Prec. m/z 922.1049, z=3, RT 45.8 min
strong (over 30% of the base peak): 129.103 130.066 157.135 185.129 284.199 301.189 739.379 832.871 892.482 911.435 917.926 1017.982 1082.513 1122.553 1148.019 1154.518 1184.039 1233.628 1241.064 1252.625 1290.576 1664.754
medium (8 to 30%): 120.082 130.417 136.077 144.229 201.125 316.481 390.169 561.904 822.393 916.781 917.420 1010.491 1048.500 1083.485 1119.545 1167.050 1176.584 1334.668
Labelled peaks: 120.082 is immonium F, 129.103 is y1-H2O, 136.077 is immonium Y, 157.135 is a2, 185.129 is b2, 201.125 is internal-SI, 284.199 is b3, 301.189 is y3, 739.379 is y7, 832.871 is y15++, 911.435 is y9, 917.926 is y17++, 1017.982 is y19++, 1082.513 is y20++, 1148.019 is y21++, 1154.518 is y11, 1241.064 is y23++, 1290.576 is y24++, 1664.754 is y15
Likeliest peptide: ALVDAMESIGLPYEVNEGDGAFYGPK, carrying a sodium ion in place of a proton (+21.982 Da) at an undetermined site [possible]

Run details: The sample: material: cells; genotype: wild type; treatment: electron donor: methanol; dose: 20 mM; medium: sulfate basal medium with cobalt and vitamin B12; time: mid-exponential phase. Proteolytic enzyme: trypsin. Spectra were recorded on Orbitrap Exploris 480 using HCD fragmentation.